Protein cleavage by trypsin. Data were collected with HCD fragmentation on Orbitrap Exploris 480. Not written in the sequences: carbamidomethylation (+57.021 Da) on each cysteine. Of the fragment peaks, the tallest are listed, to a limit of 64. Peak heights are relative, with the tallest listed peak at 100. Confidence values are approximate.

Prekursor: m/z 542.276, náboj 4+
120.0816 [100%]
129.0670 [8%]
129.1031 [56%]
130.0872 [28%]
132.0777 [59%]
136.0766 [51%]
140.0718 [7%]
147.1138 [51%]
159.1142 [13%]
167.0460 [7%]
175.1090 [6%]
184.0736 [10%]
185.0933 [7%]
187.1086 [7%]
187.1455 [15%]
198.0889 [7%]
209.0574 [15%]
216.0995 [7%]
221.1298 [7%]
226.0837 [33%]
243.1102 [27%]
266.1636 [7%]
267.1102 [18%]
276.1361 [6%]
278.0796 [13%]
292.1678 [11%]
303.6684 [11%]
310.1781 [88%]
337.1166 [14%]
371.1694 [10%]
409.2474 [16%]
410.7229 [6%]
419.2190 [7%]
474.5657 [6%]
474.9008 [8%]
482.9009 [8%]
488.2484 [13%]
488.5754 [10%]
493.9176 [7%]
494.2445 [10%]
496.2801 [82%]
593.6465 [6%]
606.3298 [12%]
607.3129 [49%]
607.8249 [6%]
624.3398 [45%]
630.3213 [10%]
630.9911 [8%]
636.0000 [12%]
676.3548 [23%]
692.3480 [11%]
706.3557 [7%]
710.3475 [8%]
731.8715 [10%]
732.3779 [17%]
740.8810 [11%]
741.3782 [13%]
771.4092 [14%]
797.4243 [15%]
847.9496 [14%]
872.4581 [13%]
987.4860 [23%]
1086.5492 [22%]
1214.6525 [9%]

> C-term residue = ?
Lysine, K.

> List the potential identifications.
NQQTTIEHKVDTFQSVYK
Confidence in the match: firm, 99%
Lower-ranked matches: none found

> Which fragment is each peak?
120.0816 -> imm. F; 129.1031 -> y1-H2O; 130.0872 -> y1-NH3; 136.0766 -> imm. Y; 147.1138 -> y1; 159.1142 -> int SV-CO; 187.1086 -> int SV; 198.0889 -> int QS-H2O; 216.0995 -> int QS; 226.0837 -> b2-NH3; 243.1102 -> b2; 266.1636 -> int HK; 267.1102 -> int EH; 276.1361 -> int FQ; 292.1678 -> y2-H2O; 303.6684 -> y5-H2O++; 310.1781 -> y2; 371.1694 -> b3; 409.2474 -> y3; 494.2445 -> y8++; 496.2801 -> y4; 606.3298 -> y5-H2O; 607.3129 -> y5-NH3; 607.8249 -> y10++; 624.3398 -> y5; 676.3548 -> y11++; 731.8715 -> y12-H2O++; 732.3779 -> y12-H2O++ 13C; 740.8810 -> y12++; 741.3782 -> y12++ 13C; 771.4092 -> y6; 797.4243 -> y13++; 847.9496 -> y14++; 872.4581 -> y7; 987.4860 -> y8; 1086.5492 -> y9; 1214.6525 -> y10

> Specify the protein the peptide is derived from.
40S ribosomal protein S7 (LOC113494209, A0A7E5VIY2), residues 157 to 174.